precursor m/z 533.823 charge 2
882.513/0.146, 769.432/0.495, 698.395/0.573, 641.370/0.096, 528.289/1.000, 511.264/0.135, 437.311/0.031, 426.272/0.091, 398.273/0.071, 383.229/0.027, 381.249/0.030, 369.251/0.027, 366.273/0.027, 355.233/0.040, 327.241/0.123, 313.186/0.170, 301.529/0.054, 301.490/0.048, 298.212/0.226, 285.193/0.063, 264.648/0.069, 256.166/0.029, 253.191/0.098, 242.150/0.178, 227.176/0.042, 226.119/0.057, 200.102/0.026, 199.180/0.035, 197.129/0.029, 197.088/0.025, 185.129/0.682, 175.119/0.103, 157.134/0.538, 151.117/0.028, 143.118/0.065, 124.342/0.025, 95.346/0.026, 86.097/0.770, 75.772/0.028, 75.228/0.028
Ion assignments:
ion	m/z
y(1) +R	175.119
y(4) +PQQ	528.289
y(5) +I	641.370
y(6) +G	698.395
y(7) +A	769.432
y(8) +L	882.513
b(2) +AL	185.129
b(3) +L	298.212
b(4) +A	369.251
b(5) +G	426.272
y(4)-NH3	511.264
a(2)	157.134
a(5)	398.273
internal-LL-CO	199.180
internal-PQ	226.119
internal-LL	227.176
internal-LAG	242.150
internal-LLAG	355.233
imm. L/I	86.097
Proposed sequence: ALLAGIPQQR 0.99
Elemental formula: C47H83N15O13 | Explained intensity: 83% | Backbone bonds with an ion: 6 of 9

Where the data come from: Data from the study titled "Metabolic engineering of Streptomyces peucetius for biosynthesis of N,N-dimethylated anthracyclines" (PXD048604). Sampled organism(s): Streptomyces peucetius subsp. caesius. Peptides were generated by digestion with trypsin. Recorded with HCD fragmentation (instrument: Q Exactive HF).